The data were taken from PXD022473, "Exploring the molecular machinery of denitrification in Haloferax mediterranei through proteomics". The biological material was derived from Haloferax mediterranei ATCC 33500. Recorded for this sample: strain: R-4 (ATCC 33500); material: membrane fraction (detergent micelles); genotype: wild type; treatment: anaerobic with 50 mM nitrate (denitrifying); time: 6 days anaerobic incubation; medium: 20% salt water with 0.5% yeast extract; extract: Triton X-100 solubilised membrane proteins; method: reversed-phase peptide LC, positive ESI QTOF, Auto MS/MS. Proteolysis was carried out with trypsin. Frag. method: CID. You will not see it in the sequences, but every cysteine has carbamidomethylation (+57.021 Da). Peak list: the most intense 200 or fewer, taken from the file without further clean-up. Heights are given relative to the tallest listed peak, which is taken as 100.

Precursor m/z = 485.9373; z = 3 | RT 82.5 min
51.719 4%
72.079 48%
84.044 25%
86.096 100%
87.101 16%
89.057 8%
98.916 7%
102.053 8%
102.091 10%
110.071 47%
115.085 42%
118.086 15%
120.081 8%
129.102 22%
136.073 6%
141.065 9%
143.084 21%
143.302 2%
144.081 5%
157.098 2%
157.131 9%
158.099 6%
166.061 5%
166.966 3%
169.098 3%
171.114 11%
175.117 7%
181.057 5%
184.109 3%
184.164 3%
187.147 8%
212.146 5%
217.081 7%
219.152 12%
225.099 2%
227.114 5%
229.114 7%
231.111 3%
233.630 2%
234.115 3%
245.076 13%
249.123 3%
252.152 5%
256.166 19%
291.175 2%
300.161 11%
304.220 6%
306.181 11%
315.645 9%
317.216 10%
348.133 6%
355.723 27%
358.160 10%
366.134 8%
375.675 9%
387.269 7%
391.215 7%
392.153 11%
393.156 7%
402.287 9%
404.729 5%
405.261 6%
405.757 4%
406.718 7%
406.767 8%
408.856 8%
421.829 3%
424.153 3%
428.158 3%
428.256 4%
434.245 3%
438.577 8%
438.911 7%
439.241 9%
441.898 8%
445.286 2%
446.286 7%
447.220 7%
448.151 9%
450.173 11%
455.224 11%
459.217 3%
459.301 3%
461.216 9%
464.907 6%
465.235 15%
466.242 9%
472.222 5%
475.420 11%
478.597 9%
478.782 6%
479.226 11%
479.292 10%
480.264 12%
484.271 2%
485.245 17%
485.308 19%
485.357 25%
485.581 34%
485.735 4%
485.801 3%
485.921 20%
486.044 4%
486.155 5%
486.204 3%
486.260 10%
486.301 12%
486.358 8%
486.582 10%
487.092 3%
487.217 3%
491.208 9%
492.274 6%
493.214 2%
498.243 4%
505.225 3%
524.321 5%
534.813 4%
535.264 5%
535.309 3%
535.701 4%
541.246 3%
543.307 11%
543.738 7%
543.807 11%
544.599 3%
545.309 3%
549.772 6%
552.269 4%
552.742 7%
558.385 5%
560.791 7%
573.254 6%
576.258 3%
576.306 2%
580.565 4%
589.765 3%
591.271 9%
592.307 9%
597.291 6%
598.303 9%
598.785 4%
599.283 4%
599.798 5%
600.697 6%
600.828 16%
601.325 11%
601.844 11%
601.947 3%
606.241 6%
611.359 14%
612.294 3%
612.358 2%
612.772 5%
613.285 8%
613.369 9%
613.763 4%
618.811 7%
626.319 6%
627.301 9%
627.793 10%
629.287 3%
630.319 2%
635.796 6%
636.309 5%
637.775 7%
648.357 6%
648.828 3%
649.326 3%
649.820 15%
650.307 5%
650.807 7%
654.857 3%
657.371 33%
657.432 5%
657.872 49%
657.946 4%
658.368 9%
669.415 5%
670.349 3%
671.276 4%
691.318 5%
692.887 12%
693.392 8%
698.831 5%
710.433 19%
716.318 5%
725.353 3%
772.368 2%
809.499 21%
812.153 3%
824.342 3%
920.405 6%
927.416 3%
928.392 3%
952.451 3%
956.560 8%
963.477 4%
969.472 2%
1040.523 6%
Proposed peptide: AALDEFVVSHLVR
Assignment confidence: firm
Close rivals: n/a
Formula: C66H106N18O19
Calculated monoisotopic mass: 1454.7882 Da
Precursor mass error: +1.3 ppm
Cleavages seen: 11 of 12
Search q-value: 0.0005
Neutral mass: 1454.790 Da
Residues the ladder does not order: L11-V12
Peak labels: y1 = 175.117, y3 = 387.269, y4 = 524.321, y5 = 611.359, y5^2 = 306.181, y6 = 710.433, y6^2 = 355.723, y7 = 809.499, y7^2 = 405.261, y8 = 956.560, y8^2 = 478.782, y9^2 = 543.307, y10^2 = 600.828, y11^2 = 657.371, y11^3 = 438.577, y12^2 = 692.887, b2 = 143.084, b3 = 256.166, b10^2 = 535.264, y10-17^2 = 592.307, y11-18^2 = 648.357, b6-18 = 629.287, a2 = 115.085, precursor-17^3 = 480.264, internal DE-28 = 217.081, internal SH = 225.099, internal DE = 245.076, internal LDE = 358.160, internal LDEF = 505.225, imm(V) = 72.079, imm(E-18) = 84.044, imm(L/I) = 86.096, imm(H) = 110.071, imm(F) = 120.081, imm(L/I) isotope = 87.101, y11^3 isotope = 438.911, y9^2 isotope = 543.807, y10^2 isotope = 601.325, y5 isotope = 612.358, y11^2 isotope = 657.872, y11^2 2nd isotope = 658.368, y12^2 isotope = 693.392